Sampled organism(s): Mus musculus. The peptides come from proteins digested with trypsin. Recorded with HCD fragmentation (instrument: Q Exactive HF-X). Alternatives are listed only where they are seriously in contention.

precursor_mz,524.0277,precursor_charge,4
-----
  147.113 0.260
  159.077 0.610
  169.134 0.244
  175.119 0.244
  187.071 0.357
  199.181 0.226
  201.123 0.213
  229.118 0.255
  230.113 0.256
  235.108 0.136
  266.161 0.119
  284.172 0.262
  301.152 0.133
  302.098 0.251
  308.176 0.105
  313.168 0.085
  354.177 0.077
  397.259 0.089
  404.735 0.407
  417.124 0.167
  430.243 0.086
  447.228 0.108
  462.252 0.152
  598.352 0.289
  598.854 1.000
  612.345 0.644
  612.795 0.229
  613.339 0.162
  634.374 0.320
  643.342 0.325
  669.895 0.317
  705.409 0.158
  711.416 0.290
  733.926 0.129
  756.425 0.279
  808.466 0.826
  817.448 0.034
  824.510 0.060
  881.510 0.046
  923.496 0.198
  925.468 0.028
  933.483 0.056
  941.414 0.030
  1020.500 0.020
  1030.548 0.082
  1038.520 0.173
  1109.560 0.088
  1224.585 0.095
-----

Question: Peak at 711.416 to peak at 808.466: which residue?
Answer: Observed difference: 97.050. Matching residue: proline (P). Residue mass: 97.053.

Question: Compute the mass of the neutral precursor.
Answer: 2092.082 Da, i.e. (m/z − 1.00728) × 4.

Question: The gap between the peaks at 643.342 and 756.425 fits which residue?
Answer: Gap: 113.083 | Match: leucine or isoleucine (L/I) | Residue mass: 113.084

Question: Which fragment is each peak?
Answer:
147.113,y1 +K
284.172,y2 +H
397.259,y3 +L
612.345,y5 +SQ
711.416,y6 +V
808.466,y7 +P
404.735,y7 2+
923.496,y8 +D
462.252,y8 2+
1038.520,y9 +D
1109.560,y10 +A
1224.585,y11 +D
612.795,y11 2+
643.342,b6
756.425,b7 +L
266.161,y2-H2O
313.168,b6-H2O 2+
159.077,int(DA-CO)
187.071,int(DA)
201.123,int(LD-CO)
229.118,int(LD)
230.113,int(QT)
301.152,int(QTA)
302.098,int(DAD)
417.124,int(DADD)

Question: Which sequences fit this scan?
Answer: {"VDKQTALLDADDPVSQLHK": 0.99}

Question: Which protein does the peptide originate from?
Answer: Recombining binding protein suppressor of hairless (Rbpj, P31266), residues 293 to 311.

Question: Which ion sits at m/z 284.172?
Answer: m/z: 284.172 | Ion: y2 | Description: the last 2 residues (HK), charge 1+

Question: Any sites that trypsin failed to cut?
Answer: 1, C-terminal to K3.

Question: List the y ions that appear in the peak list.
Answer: y1, y2, y3, y5, y6, y7, y8, y9, y10 and y11.